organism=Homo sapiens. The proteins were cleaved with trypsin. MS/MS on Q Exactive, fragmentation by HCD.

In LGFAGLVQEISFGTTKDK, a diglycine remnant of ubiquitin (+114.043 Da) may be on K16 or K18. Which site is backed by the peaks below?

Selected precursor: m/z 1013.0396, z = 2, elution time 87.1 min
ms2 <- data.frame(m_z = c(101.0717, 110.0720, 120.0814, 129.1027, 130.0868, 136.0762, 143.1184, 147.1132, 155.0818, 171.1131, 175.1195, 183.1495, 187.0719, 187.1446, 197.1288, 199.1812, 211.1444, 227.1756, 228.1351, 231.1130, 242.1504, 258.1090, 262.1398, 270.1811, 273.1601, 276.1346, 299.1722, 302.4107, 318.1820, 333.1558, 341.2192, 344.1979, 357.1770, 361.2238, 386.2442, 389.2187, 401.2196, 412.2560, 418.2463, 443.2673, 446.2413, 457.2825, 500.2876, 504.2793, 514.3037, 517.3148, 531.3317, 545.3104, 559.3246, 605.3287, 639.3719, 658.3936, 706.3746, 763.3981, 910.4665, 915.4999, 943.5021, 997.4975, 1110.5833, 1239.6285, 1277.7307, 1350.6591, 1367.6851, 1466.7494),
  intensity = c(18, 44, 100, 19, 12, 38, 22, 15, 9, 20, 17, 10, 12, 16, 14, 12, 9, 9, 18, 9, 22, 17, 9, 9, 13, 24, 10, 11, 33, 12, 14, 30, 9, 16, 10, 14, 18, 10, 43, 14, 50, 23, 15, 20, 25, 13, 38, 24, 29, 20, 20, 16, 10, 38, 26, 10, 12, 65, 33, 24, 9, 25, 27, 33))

Looking at y1 at 147.1132 and y2 at 262.1398, the match is with K16, not with K18. LGFAGLVQEISFGTTK[GG]DK, with K16 as the site.

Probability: 0.99
Interpreted peaks:
- 147.1132: y1
- 262.1398: y2
- 504.2793: y3
- 605.3287: y4
- 706.3746: y5
- 763.3981: y6
- 910.4665: y7
- 997.4975: y8
- 1110.5833: y9
- 1239.6285: y10
- 1367.6851: y11
- 1466.7494: y12
- 171.1131: b2
- 318.1820: b3
- 389.2187: b4
- 446.2413: b5
- 559.3246: b6
- 658.3936: b7
- 915.4999: b9
- 129.1027: y1-H2O
- 130.0868: y1-NH3
- 1350.6591: y11-NH3
- 143.1184: a2
- 361.2238: a4
- 418.2463: a5
- 531.3317: a6
- 228.1351: internal-VQ
- 242.1504: internal-AGL
- 258.1090: internal-QE
- 270.1811: internal-GLV
- 276.1346: internal-GFA
- 333.1558: internal-GFAG
- 341.2192: internal-LVQ
- 357.1770: internal-VQE
- 101.0717: immonium Q
- 120.0814: immonium F